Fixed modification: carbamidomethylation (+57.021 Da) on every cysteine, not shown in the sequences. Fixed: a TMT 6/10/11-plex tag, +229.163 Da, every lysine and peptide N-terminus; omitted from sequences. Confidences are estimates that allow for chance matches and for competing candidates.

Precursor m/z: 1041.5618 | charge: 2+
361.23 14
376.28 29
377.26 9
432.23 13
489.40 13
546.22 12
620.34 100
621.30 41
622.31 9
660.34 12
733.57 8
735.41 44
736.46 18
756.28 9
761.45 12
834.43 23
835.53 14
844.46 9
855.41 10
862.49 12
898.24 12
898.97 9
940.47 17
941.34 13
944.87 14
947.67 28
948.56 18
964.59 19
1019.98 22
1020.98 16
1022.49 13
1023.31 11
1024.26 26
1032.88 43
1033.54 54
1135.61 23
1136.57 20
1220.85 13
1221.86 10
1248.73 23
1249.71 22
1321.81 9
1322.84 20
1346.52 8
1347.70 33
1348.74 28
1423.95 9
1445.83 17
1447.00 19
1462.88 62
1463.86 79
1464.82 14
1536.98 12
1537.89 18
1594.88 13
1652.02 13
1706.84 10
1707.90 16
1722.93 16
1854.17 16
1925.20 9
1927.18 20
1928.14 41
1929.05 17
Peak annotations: 376.28 = y1+ +K; 489.40 = y2+ +L; 620.34 = y3+ +M; 735.41 = y4+ +D; 834.43 = y5+ +V; 947.67 = y6+ +L; 1220.85 = y8+ +CI; 1321.81 = y9+ +T; 1536.98 = y12+ +GGT; 361.23 = b1+ +M; 432.23 = b2+ +A; 546.22 = b3+ +N; 660.34 = b5+ +GG; 761.45 = b6+ +T; 862.49 = b7+ +T; 1022.49 = b8+ +C; 1135.61 = b9+ +I; 1248.73 = b10+ +L; 1347.70 = b11+ +V; 1462.88 = b12+ +D; 1706.84 = b14+ +ML; 844.46 = b7-H2O+; 1445.83 = b12-NH3+; 1032.88 = parent-H2O++; 1033.54 = parent-NH3++; 377.26 = y1+ iso1; 621.30 = y3+ iso1; 736.46 = y4+ iso1; 835.53 = y5+ iso1; 948.56 = y6+ iso1; 1023.31 = b8+ iso1; 1136.57 = b9+ iso1; 1221.86 = y8+ iso1; 1249.71 = b10+ iso1; 1348.74 = b11+ iso1
Proposed sequence: MANGGTTCILVDMLK (confidence 99%)
PTMs: only the fixed ones | Calculated monoisotopic mass: 2081.1089 Da | Share of listed intensity explained: 62% | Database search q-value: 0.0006 | Protein: Citrate lyase alpha chain (PAPYR_9652, A0ABQ8U7X2) | Location: 323-337 | Residues the ladder does not order: none

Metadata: The sample was obtained from Paratrimastix pyriformis. Differential centrifugation fractions (9 pellets plus cytosol); SP3 trypsin digestion; TMT10plex labelling; pooled and high-pH reversed-phase fractionated into 8 fractions; nanoLC on 50 cm EASY-Spray column, Orbitrap Fusion SPS-MS3. Sample details: material: cells; tmt channels: differential centrifugation subcellular fractions (LOPIT). The protease used was trypsin. The peptide ions were fragmented by CID; the mass spectrometer was Orbitrap Fusion. Fragment m/z values are accurate only to about 0.5.